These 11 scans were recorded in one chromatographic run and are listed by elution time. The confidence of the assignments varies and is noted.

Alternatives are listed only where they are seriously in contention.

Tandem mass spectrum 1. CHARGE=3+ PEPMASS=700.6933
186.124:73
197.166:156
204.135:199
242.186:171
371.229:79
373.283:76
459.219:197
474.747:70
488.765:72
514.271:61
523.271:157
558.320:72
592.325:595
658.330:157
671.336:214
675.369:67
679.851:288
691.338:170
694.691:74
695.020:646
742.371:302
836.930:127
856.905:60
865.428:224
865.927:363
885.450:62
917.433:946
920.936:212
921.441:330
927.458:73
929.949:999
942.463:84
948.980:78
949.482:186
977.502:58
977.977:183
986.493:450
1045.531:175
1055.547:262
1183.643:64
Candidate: KIEGAQN[Deamidated]QGKKPEGTSNQGK (confidence 75%); KIEGAQ[Deamidated]NQGKKPEGTSNQGK (confidence 20%)
Measured neutral mass: 2099.058 Da
Matched peaks under the best match:
186.124,y2-H2O+
204.135,y2+
242.186,b2+
371.229,b3+
459.219,y9++
523.271,y10++
592.325,b11++
671.336,y13-NH3++
679.851,y13++
691.338,y7+
694.691,precursor-H2O+++
695.020,precursor-NH3+++
742.371,b7+
836.930,y16++
856.905,y17-NH3++
865.428,y17++
865.927,y17++ M+1
917.433,y9+
920.936,y18-H2O++
921.441,y18-NH3++
927.458,b9+
929.949,y18++
948.980,b18++
977.977,y19-NH3++
986.493,y19++
1045.531,y10+
1055.547,b10+
1183.643,b11+

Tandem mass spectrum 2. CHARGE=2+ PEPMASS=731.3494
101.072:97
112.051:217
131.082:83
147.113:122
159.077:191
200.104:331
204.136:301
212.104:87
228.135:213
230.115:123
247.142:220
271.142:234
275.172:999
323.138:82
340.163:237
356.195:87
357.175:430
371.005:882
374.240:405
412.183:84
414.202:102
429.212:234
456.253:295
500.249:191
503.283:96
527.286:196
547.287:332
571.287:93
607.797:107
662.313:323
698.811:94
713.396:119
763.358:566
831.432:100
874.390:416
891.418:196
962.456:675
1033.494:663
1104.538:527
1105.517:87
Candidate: SAAQAAAQTN[Deamidated]SNAAGK (confidence 98%)
Modifications: deamidation on N10
Bond coverage: 12 of 15
Measured neutral mass: 1460.684 Da
Matched peaks:
101.072,immonium Q
131.082,a2+
147.113,y1+
159.077,b2+
200.104,internal AQ
204.136,y2+
212.104,b3-H2O+
230.115,b3+
271.142,internal AAQ
275.172,y3+
340.163,b4-H2O+
412.183,b5-NH3+
429.212,b5+
500.249,b6+
547.287,y6+
571.287,b7+
607.797,y13-H2O++
662.313,y7+
763.358,y8+
874.390,y9-NH3+
891.418,y9+
962.456,y10+
1033.494,y11+
1104.538,y12+

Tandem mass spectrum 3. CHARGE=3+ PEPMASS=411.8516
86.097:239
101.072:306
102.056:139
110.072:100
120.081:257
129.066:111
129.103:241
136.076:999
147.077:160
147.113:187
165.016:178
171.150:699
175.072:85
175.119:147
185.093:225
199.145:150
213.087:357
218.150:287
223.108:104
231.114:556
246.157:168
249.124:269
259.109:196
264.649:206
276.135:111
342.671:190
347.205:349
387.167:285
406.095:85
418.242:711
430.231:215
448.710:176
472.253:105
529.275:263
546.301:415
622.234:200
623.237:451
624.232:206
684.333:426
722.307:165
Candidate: SSYPDPDTHSK (confidence 85%); something else (confidence 15%)
Modifications: none
Bond coverage: 5 of 10
Measured neutral mass: 1232.533 Da
Matched peaks:
110.072,immonium H
129.103,y1-H2O+
136.076,immonium Y
147.077,a2+
147.113,y1+
175.072,b2+
342.671,y6++
448.710,y8++
472.253,y4+
684.333,y6+

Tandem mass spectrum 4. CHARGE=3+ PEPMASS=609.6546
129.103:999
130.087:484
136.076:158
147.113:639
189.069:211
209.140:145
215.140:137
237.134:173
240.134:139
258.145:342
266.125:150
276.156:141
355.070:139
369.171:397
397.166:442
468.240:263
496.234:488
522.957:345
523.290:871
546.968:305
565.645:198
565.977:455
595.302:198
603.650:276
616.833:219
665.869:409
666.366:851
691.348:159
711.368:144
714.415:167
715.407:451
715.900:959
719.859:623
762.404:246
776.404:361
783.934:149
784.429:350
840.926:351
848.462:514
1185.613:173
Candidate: MGAHVVLTARSEEGLQ[Deamidated]K (confidence 99%)
Modifications: deamidation on Q16
Bond coverage: 10 of 16
Measured neutral mass: 1825.942 Da
Matched peaks:
129.103,y1-H2O+
130.087,y1-NH3+
147.113,y1+
189.069,b2+
209.140,internal HV-CO
215.140,internal LT
237.134,internal HV
258.145,y2-H2O+
266.125,internal GAH
276.156,y2+
369.171,a4+
397.166,b4+
468.240,a5+
496.234,b5+
523.290,y14+++
546.968,y15+++
565.977,y16+++
595.302,b6+
603.650,precursor-H2O+++
616.833,y11++
666.366,y12++
691.348,b13++
715.900,y13++
719.859,b14++
776.404,b15++
784.429,y14++
840.926,b16++
848.462,y16++

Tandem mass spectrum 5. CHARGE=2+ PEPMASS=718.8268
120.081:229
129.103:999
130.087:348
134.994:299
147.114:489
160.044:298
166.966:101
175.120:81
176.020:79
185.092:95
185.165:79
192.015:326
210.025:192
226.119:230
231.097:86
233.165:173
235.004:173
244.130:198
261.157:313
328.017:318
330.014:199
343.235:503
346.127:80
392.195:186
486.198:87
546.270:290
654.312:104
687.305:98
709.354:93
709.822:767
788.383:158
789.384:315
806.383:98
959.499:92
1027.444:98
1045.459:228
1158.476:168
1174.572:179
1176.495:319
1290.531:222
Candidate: ETDWVRQ[Deamidated]EMNK (confidence 98%)
Modifications: deamidation on Q7
Bond coverage: 7 of 10
Measured neutral mass: 1435.639 Da
Matched peaks:
129.103,y1-H2O+
130.087,y1-NH3+
147.114,y1+
231.097,b2+
244.130,y2-NH3+
261.157,y2+
346.127,b3+
392.195,y3+
546.270,y8++
654.312,y10++
709.822,precursor-H2O++
788.383,y6-H2O+
806.383,y6+
1027.444,b8-H2O+
1045.459,b8+
1158.476,b9-H2O+
1176.495,b9+
1290.531,b10+

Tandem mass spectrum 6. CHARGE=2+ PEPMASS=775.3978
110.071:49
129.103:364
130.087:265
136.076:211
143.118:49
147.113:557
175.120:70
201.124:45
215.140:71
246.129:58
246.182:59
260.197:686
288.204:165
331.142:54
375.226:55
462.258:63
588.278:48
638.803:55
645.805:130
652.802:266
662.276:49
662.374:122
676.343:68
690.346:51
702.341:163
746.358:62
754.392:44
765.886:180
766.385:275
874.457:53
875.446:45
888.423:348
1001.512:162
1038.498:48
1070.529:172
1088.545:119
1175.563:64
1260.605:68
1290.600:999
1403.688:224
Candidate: GLYGREPDLSSDIK (confidence 99%)
Modifications: none
Bond coverage: 8 of 13
Measured neutral mass: 1548.781 Da
Matched peaks:
129.103,y1-H2O+
130.087,y1-NH3+
136.076,immonium Y
143.118,a2+
147.113,y1+
201.124,internal LS
260.197,y2+
375.226,y3+
462.258,y4+
645.805,b12++
662.374,y6+
676.343,b6+
690.346,y12++
702.341,b13++
766.385,precursor-H2O++
874.457,y8+
888.423,b8+
1001.512,b9+
1070.529,b10-H2O+
1088.545,b10+
1175.563,b11+
1290.600,b12+
1403.688,b13+

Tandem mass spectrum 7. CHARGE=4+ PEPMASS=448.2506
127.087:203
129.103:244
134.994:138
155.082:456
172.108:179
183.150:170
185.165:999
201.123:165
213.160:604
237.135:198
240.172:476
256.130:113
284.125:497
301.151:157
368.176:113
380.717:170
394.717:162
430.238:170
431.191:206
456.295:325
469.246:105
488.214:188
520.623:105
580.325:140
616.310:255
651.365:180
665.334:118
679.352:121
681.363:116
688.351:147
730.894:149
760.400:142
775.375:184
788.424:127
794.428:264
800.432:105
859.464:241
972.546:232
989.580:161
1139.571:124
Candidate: IVVHMAHALKPGEFGLA (confidence 90%)
Modifications: none
Bond coverage: 7 of 16
Measured neutral mass: 1788.973 Da
Matched peaks:
185.165,a2+
213.160,b2+
284.125,internal PGE
368.176,internal VHM
394.717,b7++
430.238,b8++
431.191,internal PGEF
488.214,internal PGEFG
580.325,b5+
651.365,b6+
788.424,b7+
794.428,b15++
800.432,y8-H2O+
859.464,b8+
972.546,b9+

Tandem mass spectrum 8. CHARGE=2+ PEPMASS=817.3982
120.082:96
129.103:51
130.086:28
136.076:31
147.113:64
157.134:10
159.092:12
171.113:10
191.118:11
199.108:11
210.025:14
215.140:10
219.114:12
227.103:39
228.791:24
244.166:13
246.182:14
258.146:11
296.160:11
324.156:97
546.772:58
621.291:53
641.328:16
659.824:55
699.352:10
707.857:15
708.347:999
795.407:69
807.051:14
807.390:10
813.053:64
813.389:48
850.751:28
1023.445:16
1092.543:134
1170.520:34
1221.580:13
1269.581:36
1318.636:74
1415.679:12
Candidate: FAPPEPAEPW[Dioxidation]SFVK (confidence 85%); something else (confidence 15%)
Modifications: dioxidation on W10
Bond coverage: 7 of 13
Measured neutral mass: 1632.782 Da
Matched peaks:
120.082,immonium F
129.103,y1-H2O+
130.086,y1-NH3+
147.113,y1+
159.092,immonium W
191.118,a2+
199.108,internal PE-CO
219.114,b2+
227.103,internal PE
246.182,y2+
324.156,internal PPE
546.772,y9++
621.291,internal PPEPAE
659.824,y11++
708.347,y12++
795.407,y6+
1092.543,y9+
1221.580,y10+
1318.636,y11+
1415.679,y12+

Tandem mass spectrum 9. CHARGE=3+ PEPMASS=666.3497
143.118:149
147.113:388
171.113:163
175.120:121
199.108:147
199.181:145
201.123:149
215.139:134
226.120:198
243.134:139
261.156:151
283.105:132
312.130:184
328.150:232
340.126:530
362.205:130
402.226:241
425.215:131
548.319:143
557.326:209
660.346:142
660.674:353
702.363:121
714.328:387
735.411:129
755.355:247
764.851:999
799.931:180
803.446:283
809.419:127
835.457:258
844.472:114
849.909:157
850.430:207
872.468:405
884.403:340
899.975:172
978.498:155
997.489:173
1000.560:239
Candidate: [Formyl]-GLEAFRGLKLEETYTNK (confidence 85%); something else (confidence 15%)
Modifications: formylation on the N-terminus
Bond coverage: 11 of 16
Measured neutral mass: 1996.027 Da
Matched peaks:
147.113,y1+
171.113,a2+
199.108,b2+
215.139,internal LE-CO
243.134,internal LE
261.156,y2+
328.150,b3+
362.205,y3+
548.319,b10-H2O++
557.326,b10++
660.346,precursor-H2O+++
660.674,precursor-NH3+++
702.363,b6+
755.355,y6+
799.931,y13++
809.419,b14-H2O++
835.457,y14++
844.472,a8+
872.468,b8+
884.403,y7+
899.975,y15++
997.489,y8+
1000.560,b9+

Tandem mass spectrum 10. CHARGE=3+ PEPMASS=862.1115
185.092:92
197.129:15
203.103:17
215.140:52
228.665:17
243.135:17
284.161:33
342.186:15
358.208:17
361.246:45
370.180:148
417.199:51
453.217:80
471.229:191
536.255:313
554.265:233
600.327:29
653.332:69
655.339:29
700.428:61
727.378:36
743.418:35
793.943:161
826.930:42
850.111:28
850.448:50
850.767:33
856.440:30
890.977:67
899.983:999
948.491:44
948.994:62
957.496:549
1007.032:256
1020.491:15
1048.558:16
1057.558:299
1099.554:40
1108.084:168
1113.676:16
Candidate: C[Pyro-carbamidomethyl]LLTTVDPDTGISDRKEPLETLK (confidence 40%); something else (confidence 60%)
Measured neutral mass: 2583.313 Da
Matched peaks:
185.092,internal TT-H2O
197.129,internal LT-H2O
203.103,internal TT
215.140,internal LT
243.135,internal LE
342.186,a3+
361.246,y3+
370.180,b3+
417.199,internal TTVD
453.217,b4-H2O+
471.229,b4+
554.265,b5-H2O+
653.332,b6-H2O+
700.428,y6+
743.418,y13++
793.943,y14++
856.440,precursor-NH3+++
890.977,y16-H2O++
899.983,y16++
948.491,y17-H2O++
948.994,y17-NH3++
957.496,y17++
1007.032,y18++
1048.558,y19-H2O++
1057.558,y19++
1099.554,y20-NH3++
1108.084,y20++
1113.676,y9+

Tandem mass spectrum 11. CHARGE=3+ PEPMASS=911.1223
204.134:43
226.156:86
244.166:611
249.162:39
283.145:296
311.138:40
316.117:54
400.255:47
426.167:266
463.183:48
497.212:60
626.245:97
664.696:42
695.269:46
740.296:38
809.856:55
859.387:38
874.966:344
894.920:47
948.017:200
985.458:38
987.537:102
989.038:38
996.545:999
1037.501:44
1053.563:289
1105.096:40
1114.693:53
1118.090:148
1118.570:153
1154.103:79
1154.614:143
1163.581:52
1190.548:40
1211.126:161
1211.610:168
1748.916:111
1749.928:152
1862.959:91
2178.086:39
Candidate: FYDAENPPGSEVLRIQNILSEDPK (confidence 90%)
Modifications: none
Bond coverage: 7 of 23
Measured neutral mass: 2730.345 Da
Matched peaks:
226.156,y2-H2O+
244.166,y2+
283.145,a2+
311.138,b2+
316.117,internal DAE
426.167,b3+
497.212,b4+
626.245,b5+
740.296,b6+
948.017,y17++
987.537,y18-H2O++
996.545,y18++
1053.563,y19++
1118.090,y20++
1211.126,y22++

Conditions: The material is from Mus musculus. Sample details: material: primary hepatocytes; genotype: liver-specific Cluh knockout. Digestion enzyme: trypsin. Spectra from Q Exactive, fragmentation method HCD.